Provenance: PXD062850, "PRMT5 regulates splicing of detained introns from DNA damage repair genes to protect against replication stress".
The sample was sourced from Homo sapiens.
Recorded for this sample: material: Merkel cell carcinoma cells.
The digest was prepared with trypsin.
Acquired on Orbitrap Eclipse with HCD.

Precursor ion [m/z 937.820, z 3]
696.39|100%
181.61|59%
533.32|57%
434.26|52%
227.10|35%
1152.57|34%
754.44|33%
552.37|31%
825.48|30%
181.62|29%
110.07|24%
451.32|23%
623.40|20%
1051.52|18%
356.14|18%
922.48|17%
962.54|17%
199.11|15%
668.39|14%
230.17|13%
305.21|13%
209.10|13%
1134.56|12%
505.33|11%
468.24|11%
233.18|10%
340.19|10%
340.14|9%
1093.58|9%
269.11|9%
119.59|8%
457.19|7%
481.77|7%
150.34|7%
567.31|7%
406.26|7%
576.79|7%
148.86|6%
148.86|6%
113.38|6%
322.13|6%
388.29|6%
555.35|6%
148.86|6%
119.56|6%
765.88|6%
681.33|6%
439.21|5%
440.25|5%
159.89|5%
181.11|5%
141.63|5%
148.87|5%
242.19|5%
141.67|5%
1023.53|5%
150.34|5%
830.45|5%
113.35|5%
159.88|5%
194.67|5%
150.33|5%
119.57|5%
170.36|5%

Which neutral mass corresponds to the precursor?
Using (m/z − 1.00728) × 3, the mass is 2810.438 Da.

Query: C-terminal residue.
Lysine, symbol K.

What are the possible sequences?
[TMTpro]-EVYPEETPELGAVMHAMATK[TMTpro] (confidence 0.99)

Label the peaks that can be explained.
451.32 y1; 552.37 y2; 623.40 y3; 754.44 y4; 825.48 y5; 962.54 y6; 481.77 y6(2+); 1093.58 y7; 830.45 y13(2+); 434.26 b1; 533.32 b2; 696.39 b3; 922.48 b5; 1051.52 b6; 1152.57 b7; 1134.56 b7-18; 406.26 a1; 505.33 a2; 668.39 a3; 1023.53 a6; 181.11 HA-28 internal; 199.11 TP internal; 209.10 HA internal; 227.10 PE internal; 269.11 MH internal; 340.14 MHA internal; 340.19 PEL internal; 356.14 PEE internal; 439.21 AVMH internal; 457.19 PEET internal; 468.24 PELGA internal; 567.31 PELGAV internal; 110.07 imm H; 305.21 tag ion

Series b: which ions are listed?
b1, b2, b3, b5, b6 and b7.

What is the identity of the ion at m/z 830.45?
Assignment for m/z 830.45: y13(2+), i.e. the last 13 residues (PELGAVMHAMATK), charge 2+.

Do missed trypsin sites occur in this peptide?
No, none.

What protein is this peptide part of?
Glycosaminoglycan xylosylkinase (FAM20B, O75063), residues 75 to 94.